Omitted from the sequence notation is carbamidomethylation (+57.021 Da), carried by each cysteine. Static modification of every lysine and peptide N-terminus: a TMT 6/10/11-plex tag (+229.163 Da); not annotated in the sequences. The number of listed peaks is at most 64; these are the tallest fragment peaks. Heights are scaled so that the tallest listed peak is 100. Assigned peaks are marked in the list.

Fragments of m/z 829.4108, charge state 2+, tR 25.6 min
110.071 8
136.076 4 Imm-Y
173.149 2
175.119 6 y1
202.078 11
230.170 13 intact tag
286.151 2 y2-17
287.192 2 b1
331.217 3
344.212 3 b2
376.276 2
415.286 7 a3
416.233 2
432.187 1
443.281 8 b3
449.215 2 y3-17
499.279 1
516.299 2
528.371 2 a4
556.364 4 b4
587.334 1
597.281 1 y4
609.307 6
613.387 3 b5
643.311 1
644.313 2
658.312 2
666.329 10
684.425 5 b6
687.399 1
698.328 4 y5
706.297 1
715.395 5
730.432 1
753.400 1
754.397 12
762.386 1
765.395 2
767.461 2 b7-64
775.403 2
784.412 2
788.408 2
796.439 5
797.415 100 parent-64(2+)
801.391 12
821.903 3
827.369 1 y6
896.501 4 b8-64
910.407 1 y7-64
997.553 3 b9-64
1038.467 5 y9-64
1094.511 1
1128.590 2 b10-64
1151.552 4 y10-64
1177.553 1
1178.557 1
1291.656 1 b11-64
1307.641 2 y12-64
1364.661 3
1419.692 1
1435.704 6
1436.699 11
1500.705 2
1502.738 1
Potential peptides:
1. GGVLGAM(ox)ETMYQR - fairly confident
Modified residues: oxidation on M7
Error: -5.8 ppm
Backbone bonds with an ion: 10 of 12
Neutral mass: 1656.807 Da
Order not shown by the fragments: M10-Q12

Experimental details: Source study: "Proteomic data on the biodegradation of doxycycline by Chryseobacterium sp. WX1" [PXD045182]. The origin of the sample is Chryseobacterium sp. P567. The sample: strain: WX1; material: cells; time: 24 h; medium: doxycycline degradation medium. The protease used was trypsin. Mass spectrometer: Orbitrap Exploris 480. Fragmentation method: HCD.